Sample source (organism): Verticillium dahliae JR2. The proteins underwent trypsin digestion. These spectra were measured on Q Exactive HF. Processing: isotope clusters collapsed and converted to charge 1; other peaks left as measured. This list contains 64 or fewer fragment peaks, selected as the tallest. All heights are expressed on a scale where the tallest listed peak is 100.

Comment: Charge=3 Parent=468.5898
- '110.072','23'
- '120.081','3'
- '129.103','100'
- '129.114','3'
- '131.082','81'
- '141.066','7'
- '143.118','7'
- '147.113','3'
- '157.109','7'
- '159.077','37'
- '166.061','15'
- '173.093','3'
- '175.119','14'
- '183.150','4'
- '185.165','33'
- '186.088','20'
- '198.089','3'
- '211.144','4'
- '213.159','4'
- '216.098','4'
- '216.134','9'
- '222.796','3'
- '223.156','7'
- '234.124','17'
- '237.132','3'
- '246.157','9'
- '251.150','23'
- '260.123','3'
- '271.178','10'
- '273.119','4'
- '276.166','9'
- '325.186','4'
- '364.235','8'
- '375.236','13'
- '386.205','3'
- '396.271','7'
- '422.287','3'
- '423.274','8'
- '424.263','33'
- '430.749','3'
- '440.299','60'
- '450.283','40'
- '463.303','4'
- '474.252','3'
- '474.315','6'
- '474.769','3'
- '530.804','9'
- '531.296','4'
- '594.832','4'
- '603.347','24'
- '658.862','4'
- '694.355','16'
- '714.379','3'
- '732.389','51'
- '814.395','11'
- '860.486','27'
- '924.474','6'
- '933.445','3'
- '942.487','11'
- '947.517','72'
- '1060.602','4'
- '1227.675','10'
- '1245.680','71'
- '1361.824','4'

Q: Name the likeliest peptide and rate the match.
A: SAGGALSKEEVVTR (0.99)

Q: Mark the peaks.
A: 131.082 a2, 947.517 y8, 1245.680 y12, 732.389 y6, 159.077 b2, 860.486 y7, 603.347 y5, 186.088 int. AGG, 175.119 y1, 375.236 y3, 1227.675 y12-H2O, 216.134 int. SK, 276.166 y2, 530.804 y9++, 157.109 y1-H2O, 141.066 b2-H2O, 658.862 y13++, 1060.602 y9, 273.119 b4, 594.832 y11++, 216.098 b3, 129.114 immonium R, 430.749 y7++, 198.089 b3-H2O, 714.379 y6-H2O

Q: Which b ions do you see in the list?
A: b2, b3 and b4.